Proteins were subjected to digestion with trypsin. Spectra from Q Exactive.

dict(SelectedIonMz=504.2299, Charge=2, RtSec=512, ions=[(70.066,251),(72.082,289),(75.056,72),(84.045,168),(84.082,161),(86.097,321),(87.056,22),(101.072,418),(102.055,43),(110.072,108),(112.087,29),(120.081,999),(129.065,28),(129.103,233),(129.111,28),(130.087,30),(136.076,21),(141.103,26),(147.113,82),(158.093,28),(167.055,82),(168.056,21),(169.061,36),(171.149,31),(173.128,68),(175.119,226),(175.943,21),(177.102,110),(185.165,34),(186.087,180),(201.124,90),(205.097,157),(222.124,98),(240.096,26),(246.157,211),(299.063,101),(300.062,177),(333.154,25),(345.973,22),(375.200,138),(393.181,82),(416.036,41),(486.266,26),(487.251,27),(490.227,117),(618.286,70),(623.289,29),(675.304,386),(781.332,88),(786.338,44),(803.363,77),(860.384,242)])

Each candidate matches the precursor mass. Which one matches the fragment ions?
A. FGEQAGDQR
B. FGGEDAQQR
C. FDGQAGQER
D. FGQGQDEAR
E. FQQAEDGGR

Candidate D, FGQGQDEAR.

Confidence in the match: confident
Ions assigned: 120.08 (Imm-F), 101.07 (Imm-Q), 675.30 (y6), 860.38 (y8), 175.12 (y1), 246.16 (y2), 186.09 (int. GQ), 84.05 (Imm-E-H2O), 205.10 (b2), 375.20 (y3), 490.23 (y4), 177.10 (a2), 393.18 (y7-H2O++), 803.36 (y7), 618.29 (y5), 786.34 (y7-NH3), 102.06 (Imm-E), 112.09 (Imm-R-NH3), 158.09 (y1-NH3), 333.15 (b3)